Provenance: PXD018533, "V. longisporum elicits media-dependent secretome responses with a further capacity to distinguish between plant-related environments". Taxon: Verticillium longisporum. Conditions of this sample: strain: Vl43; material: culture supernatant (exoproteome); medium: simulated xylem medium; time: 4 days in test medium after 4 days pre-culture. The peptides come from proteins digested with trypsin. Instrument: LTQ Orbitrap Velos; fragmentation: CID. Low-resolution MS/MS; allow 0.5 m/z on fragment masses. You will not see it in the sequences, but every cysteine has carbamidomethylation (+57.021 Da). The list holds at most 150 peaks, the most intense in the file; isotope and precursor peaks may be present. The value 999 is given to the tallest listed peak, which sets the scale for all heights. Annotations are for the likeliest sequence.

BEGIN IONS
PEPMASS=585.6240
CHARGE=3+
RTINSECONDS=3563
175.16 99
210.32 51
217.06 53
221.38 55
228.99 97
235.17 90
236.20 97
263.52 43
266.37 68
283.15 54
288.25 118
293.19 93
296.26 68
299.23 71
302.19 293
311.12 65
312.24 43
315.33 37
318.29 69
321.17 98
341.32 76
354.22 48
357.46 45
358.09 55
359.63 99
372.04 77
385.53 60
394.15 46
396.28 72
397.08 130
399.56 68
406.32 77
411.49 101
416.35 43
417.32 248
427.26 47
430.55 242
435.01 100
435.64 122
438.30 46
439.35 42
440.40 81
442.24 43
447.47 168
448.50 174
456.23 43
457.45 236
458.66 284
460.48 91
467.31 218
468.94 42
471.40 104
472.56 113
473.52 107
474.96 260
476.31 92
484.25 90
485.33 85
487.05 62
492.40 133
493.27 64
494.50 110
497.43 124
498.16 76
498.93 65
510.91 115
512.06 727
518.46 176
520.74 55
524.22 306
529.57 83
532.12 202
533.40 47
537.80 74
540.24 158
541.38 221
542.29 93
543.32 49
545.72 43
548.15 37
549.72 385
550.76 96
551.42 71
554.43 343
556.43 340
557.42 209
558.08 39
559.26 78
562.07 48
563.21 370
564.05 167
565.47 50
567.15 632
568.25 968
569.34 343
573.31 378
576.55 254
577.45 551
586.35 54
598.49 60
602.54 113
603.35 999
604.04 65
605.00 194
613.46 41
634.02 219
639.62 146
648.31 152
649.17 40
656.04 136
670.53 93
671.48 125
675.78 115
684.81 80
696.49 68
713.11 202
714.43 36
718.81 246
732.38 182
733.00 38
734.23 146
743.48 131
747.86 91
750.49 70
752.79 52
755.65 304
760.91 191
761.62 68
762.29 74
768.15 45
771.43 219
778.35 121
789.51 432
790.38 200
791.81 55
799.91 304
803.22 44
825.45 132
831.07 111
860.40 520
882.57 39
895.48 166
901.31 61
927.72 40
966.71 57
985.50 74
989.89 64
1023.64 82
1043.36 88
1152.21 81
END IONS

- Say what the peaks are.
  y1 +R at 175.16, y2 +L at 288.25, y3 +E at 417.32, y4 +W at 603.35, y5 +E at 732.38, y6 +Y at 895.48, y6(2+) at 448.50, y13(2+) at 799.91, b4 at 311.12, b8 at 789.51, b9 +A at 860.40, b10 +Y at 1023.64, b10(2+) at 512.06, b5-H2O at 440.40, y12(2+) or b8-H2O at 771.43, b8 iso1 at 790.38

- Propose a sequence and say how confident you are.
  GVGPFM(+15.99)LAAYEWELR
P(correct): 0.99

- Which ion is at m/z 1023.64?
  You are looking at b10 at m/z 1023.64, which corresponds to the first 10 residues (GVGPFMLAAY), charge 1+.